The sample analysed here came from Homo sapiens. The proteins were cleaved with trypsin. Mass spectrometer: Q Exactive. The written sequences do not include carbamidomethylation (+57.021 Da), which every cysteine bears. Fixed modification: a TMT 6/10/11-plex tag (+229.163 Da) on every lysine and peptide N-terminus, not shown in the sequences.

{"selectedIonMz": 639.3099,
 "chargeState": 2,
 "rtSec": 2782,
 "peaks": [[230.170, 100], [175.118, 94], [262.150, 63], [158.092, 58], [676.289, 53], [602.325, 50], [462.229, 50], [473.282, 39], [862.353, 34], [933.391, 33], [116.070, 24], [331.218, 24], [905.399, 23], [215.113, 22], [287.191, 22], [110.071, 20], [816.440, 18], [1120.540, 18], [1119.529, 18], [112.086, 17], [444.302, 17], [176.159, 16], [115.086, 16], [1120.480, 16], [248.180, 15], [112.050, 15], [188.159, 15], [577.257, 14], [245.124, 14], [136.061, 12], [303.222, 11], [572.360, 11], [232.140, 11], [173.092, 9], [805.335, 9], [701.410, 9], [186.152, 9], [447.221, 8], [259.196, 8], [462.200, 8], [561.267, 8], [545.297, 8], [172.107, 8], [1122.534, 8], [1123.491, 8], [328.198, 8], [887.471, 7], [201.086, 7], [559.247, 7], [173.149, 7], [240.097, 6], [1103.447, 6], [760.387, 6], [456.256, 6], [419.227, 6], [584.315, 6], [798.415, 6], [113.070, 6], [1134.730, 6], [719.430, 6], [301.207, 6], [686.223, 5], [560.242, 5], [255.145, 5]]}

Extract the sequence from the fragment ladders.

With a charge of 2+, the precursor at m/z 639.3099 amounts to 1276.605 Da as a neutral molecule.

The y series is read from the C-terminus and starts from water plus a proton (19.018):
y1 175.118: +156.100 = R
y2 232.140: +57.022 = G
y ion 473.282: +241.142 = a mass that would fit L/I + Q
y ion 602.325: +129.043 = E
From: last y ion; to: whole peptide (MH+); difference: 675.29 = a gap of unknown composition

b series from the N-terminal end, starting value H+ (1.007):
b1 287.191: +286.184 = G with the terminal +229.16
b2 447.221: +160.030 = C(+57.02)
b3 561.267: +114.046 = N
b4 676.289: +115.022 = D
b5 805.335: +129.046 = E
b6 862.353: +57.018 = G
b7 933.391: +71.038 = A
Gap between the last b ion and the whole peptide (MH+, less water): 326.21 = a gap of unknown composition

Between the cleavages of b 933.391 and y 232.140, by the precursor mass: 113.09 = L/I

Matched to GCNDEGALGR, 1276.603 Da calc. These steps cannot tell L from I.

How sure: 99%
Annotated peaks: 112.086 = immonium R-NH3, 158.092 = y1-NH3, 175.118 = y1, 215.113 = y2-NH3, 230.170 = intact tag, 232.140 = y2, 259.196 = a1, 287.191 = b1, 328.198 = y3-NH3, 419.227 = a2, 447.221 = b2, 456.256 = y5-NH3, 473.282 = y5, 561.267 = b3, 584.315 = y6-H2O, 602.325 = y6, 676.289 = b4, 805.335 = b5, 862.353 = b6, 905.399 = a7, 933.391 = b7